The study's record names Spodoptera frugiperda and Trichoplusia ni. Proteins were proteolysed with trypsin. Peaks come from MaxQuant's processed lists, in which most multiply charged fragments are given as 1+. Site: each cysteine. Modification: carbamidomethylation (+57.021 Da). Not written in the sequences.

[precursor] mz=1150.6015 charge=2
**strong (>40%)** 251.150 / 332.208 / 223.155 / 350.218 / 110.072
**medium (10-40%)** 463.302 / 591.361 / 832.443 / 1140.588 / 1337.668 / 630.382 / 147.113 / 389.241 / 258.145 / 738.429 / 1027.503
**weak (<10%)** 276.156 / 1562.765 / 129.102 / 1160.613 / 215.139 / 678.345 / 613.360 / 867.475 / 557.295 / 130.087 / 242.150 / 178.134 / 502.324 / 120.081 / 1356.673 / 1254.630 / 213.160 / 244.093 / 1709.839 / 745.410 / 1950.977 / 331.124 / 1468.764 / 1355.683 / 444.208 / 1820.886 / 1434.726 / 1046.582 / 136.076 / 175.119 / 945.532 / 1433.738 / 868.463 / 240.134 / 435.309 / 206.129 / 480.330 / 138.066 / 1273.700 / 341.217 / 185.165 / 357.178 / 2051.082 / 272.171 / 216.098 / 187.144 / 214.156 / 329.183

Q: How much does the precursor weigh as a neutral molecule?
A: From (m/z − 1.00728) × 2 we get 2299.188 Da.

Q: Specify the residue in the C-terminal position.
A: Lysine, K.

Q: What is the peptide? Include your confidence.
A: HLVLQFECLNTLSDQLLEK
Match probability: 0.99

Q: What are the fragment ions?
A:
imm(H): 110.072
imm(F): 120.081
y1-H2O: 129.102
y1-NH3: 130.087
y1: 147.113
int LV-CO: 185.165
int TL-CO: 187.144
int LV: 213.160
int LQ-CO: 214.156
int TL: 215.139
int NT: 216.098
a2: 223.155
int LQ: 242.150
int DQ: 244.093
b2: 251.150
y2-H2O: 258.145
y2: 276.156
int LNT: 329.183
int SDQ: 331.124
b3-H2O: 332.208
int VLQ: 341.217
b3: 350.218
int DQL: 357.178
y3: 389.241
a4: 435.309
int LSDQ: 444.208
b4: 463.302
y4: 502.324
b5: 591.361
y5-NH3: 613.360
y5: 630.382
b11++: 678.345
b6: 738.429
y6: 745.410
y7: 832.443
b7: 867.475
y8: 945.532
b8: 1027.503
y9: 1046.582
b9: 1140.588
y10: 1160.613
b10: 1254.630
y11: 1273.700
b11-H2O: 1337.668
b11: 1355.683
y12: 1433.738
b12: 1468.764
y13: 1562.765
y14: 1709.839
y15-NH3: 1820.886
y16: 1950.977

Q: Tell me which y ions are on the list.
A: y1, y2, y3, y4, y5, y6, y7, y8, y9, y10, y11, y12, y13, y14 and y16.

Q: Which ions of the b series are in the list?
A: b2, b3, b4, b5, b6, b7, b8, b9, b10, b11 and b12.

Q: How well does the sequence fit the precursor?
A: The deviation from the calculated m/z of 1150.6014 is +0.1 ppm.

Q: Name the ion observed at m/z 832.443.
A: The ion observed at m/z 832.443 is y7. It represents the last 7 residues (SDQLLEK), charge 1+.